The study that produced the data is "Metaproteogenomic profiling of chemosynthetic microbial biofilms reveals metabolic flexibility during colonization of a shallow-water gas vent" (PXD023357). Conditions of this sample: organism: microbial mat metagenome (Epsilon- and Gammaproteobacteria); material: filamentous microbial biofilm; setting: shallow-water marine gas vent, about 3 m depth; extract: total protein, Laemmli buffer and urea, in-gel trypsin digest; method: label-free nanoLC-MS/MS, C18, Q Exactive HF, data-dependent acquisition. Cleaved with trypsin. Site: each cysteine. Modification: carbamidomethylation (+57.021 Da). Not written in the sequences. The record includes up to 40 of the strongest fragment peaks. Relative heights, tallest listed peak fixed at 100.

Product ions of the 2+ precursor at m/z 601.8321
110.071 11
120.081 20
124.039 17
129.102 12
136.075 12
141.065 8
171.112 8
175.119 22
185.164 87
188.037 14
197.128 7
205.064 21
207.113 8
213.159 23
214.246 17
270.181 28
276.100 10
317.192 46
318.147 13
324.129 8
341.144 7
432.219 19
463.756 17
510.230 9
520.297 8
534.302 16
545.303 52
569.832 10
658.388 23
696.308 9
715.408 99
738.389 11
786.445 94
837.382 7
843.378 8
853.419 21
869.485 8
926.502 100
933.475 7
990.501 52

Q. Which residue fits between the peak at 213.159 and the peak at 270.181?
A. The spacing comes out at 57.022. That corresponds to glycine (G), residue mass 57.021.

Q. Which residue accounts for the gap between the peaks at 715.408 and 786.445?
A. gap=71.037; residue=alanine (A); residue mass=71.037

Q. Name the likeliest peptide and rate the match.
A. VLGM(+15.99)AGILDAAR - near certain, 99%

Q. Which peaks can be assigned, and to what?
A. 175.12 (y1); 317.19 (y3); 432.22 (y4); 545.30 (y5); 658.39 (y6); 715.41 (y7); 786.45 (y8); 933.48 (y9); 990.50 (y10); 213.16 (b2); 270.18 (b3); 869.49 (y9-CH4SO); 926.50 (y10-CH4SO); 185.16 (a2); 569.83 (prec-CH4SO^2); 171.11 (int(LG)); 205.06 (int(GM(+15.99))); 276.10 (int(GM(+15.99)A)); 318.15 (int(LGM(+15.99)))

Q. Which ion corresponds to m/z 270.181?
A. The identity of the m/z 270.181 peak is b3: the first 3 residues (VLG), charge 1+.